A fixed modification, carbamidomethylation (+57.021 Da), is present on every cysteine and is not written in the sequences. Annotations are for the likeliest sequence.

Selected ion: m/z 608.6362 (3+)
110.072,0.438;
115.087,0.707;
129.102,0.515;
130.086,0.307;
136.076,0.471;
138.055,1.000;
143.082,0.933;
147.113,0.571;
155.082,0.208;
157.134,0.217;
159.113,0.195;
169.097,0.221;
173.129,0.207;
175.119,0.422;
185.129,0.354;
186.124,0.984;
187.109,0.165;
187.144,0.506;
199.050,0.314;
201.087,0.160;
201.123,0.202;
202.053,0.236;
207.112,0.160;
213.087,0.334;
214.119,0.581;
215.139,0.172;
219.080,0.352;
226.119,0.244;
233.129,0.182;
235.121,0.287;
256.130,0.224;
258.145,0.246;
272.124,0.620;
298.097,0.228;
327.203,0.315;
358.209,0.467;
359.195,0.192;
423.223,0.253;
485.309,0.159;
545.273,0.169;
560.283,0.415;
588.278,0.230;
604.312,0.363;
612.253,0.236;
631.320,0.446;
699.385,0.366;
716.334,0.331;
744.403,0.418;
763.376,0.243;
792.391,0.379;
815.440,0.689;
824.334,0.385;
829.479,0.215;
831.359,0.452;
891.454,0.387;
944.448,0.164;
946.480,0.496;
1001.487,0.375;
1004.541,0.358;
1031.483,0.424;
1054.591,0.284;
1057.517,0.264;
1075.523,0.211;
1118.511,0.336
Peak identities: {"147.113": "y1", "485.309": "y4", "219.080": "b2", "560.283": "b5", "129.102": "y1-H2O", "130.086": "y1-NH3", "258.145": "y2-NH3", "155.082": "b2-CH4SO", "110.072": "immonium H"}
Putative IDs:
1) AM(+15.99)LLDQTHDNPSPLQK - 0.75

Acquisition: Species listed for the study: Spodoptera frugiperda and Trichoplusia ni. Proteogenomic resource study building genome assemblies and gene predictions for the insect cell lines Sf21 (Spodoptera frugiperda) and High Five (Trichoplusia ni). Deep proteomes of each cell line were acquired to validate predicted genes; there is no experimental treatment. Experimental condition: strain: Sf21; material: cells; extract: tryptic peptides, high pH reversed-phase prefractionated; method: MaxQuant Andromeda peak list, HCD FTMS. Digest: trypsin. Processing: isotope clusters collapsed and converted to charge 1; other peaks left as measured.